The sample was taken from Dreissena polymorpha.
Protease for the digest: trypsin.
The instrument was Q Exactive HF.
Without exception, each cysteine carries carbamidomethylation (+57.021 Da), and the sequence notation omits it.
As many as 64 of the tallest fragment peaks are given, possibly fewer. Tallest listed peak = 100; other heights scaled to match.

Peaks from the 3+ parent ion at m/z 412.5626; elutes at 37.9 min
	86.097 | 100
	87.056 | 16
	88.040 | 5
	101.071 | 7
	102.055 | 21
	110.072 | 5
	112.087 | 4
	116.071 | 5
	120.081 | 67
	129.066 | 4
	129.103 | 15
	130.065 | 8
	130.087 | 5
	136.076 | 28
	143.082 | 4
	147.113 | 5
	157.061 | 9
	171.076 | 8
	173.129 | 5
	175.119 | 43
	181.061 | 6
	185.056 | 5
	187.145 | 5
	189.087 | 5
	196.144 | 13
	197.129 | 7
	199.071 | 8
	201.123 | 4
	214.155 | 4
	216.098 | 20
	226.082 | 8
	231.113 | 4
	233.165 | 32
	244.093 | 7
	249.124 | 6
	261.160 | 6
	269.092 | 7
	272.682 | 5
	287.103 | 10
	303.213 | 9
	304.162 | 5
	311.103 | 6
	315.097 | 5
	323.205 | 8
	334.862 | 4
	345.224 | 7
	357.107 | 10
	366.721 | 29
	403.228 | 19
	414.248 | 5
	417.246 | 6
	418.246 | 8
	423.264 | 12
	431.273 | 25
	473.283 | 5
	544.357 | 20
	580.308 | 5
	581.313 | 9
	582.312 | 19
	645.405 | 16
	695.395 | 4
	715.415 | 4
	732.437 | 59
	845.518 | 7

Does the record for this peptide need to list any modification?
Negative.

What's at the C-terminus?
Arginine [R].

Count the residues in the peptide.
Length: 10 residues.

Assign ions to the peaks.
175.119 (y1); 303.213 (y2); 431.273 (y3); 544.357 (y4); 272.682 (y4^2); 645.405 (y5); 323.205 (y5^2); 732.437 (y6); 366.721 (y6^2); 845.518 (y7); 423.264 (y7^2); 244.093 (b2); 414.248 (y3-NH3); 715.415 (y6-NH3); 226.082 (b2-H2O); 87.056 (a1); 216.098 (a2); 171.076 (int. ST-H2O); 173.129 (int. IS-CO); 189.087 (int. ST); 201.123 (int. IS); 233.165 (int. FI-CO); 261.160 (int. FI); 86.097 (imm L/I); 101.071 (imm Q); 102.055 (imm E); 112.087 (imm R-NH3); 120.081 (imm F)

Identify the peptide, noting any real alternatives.
NEFISTIQKR (99%)

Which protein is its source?
Malate dehydrogenase (DPMN_087877, A0A9D4QVX1), residues 221 to 230 (other genes whose proteins hold it: 1).